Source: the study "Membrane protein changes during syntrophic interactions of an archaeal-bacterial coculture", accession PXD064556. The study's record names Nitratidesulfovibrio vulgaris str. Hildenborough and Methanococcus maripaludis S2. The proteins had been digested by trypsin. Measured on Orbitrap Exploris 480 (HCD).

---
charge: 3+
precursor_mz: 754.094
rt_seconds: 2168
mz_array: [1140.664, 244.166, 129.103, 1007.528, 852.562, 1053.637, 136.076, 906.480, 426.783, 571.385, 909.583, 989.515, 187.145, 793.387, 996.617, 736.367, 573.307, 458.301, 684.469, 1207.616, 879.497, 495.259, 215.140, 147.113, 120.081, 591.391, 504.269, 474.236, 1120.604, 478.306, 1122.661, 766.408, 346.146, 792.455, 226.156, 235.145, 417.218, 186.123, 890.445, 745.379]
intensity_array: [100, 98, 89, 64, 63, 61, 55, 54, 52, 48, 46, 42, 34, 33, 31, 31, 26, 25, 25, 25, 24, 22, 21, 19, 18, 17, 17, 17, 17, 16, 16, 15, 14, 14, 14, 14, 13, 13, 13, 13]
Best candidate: VKDMVYGITISGSGPAIITIPK
Chance of being right: 0.99
Mods: none
Molecular formula: C103H174N24O30S
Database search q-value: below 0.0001
Source protein: Homoserine kinase (thrB, Q6M0H5)
Residues: 246-267
Neutral mass: 2259.260 Da
Residues the ladder does not order: V1-M4, P15-A16, T19-I20
Peaks accounted for: 129.103 is y1-H2O; 136.076 is immonium Y; 147.113 is y1; 187.145 is internal-IT-CO; 215.140 is internal-IT; 226.156 is y2-H2O; 244.166 is y2; 346.146 is internal-DMV; 426.783 is y8++; 458.301 is y4; 474.236 is b4; 495.259 is b9-H2O++; 504.269 is b9++; 571.385 is y5; 573.307 is b5; 684.469 is y6; 736.367 is b6; 793.387 is b7; 852.562 is y8; 906.480 is b8; 909.583 is y9; 989.515 is b9-H2O; 996.617 is y10; 1007.528 is b9; 1053.637 is y11; 1120.604 is b10; 1122.661 is y12-H2O; 1140.664 is y12